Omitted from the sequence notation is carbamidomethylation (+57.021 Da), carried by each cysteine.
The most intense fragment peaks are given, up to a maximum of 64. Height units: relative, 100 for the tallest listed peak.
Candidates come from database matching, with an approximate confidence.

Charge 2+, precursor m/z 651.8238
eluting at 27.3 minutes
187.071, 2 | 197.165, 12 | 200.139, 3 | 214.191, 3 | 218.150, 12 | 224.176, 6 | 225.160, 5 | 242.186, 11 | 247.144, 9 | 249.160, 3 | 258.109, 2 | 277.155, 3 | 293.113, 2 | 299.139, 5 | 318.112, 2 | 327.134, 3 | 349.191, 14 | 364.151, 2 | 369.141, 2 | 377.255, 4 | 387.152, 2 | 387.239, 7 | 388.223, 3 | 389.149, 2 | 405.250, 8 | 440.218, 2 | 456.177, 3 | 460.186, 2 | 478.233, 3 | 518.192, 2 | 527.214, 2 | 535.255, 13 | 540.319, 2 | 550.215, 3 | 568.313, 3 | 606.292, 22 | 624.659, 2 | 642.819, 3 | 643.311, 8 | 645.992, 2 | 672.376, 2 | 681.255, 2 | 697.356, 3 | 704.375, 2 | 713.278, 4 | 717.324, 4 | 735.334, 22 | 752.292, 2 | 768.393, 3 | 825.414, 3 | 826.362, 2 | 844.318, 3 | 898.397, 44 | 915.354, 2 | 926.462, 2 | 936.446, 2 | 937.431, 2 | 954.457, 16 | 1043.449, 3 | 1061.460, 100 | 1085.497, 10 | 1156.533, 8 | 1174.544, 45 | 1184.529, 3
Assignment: KLYYEAGEMAK
Confidence: 99%
Next best: none in contention
Elemental formula: C59H91N13O18S
Calculated mass: 1301.6326 Da
Bonds covered: 10 of 10
Protein: Dihydrolipoamide acetyltransferase component of pyruvate dehydrogenase complex (CTHT_0009610, G0S0D3)
Protein positions: 109-119
Neutral mass: 1301.633 Da
Marked peaks: 218.150 (y2), 349.191 (y3), 478.233 (y4), 535.255 (y5), 606.292 (y6), 735.334 (y7), 898.397 (y8), 1061.460 (y9), 1174.544 (y10), 242.186 (b2), 405.250 (b3), 568.313 (b4), 697.356 (b5), 768.393 (b6), 825.414 (b7), 954.457 (b8), 1085.497 (b9), 1156.533 (b10), 200.139 (y2-H2O), 717.324 (y7-H2O), 1043.449 (y9-H2O), 224.176 (b2-H2O), 225.160 (b2-NH3), 387.239 (b3-H2O), 388.223 (b3-NH3), 936.446 (b8-H2O), 937.431 (b8-NH3), 214.191 (a2), 377.255 (a3), 540.319 (a4), 926.462 (a8), 642.819 (parent-H2O²⁺), 643.311 (parent-NH3²⁺), 187.071 (internal-GE), 249.160 (internal-LY-CO), 258.109 (internal-EAG), 277.155 (internal-LY), 293.113 (internal-YE), 299.139 (internal-YY-CO), 318.112 (internal-GEM), 327.134 (internal-YY), 364.151 (internal-YEA), 387.152 (internal-EAGE), 389.149 (internal-AGEM), 440.218 (internal-LYY), 456.177 (internal-YYE), 527.214 (internal-YYEA)

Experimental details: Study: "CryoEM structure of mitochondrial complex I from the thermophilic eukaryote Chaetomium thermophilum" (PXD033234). The sample was sourced from Thermochaetoides thermophila. The proteins were cleaved with trypsin. Instrument: Orbitrap Fusion Lumos, HCD.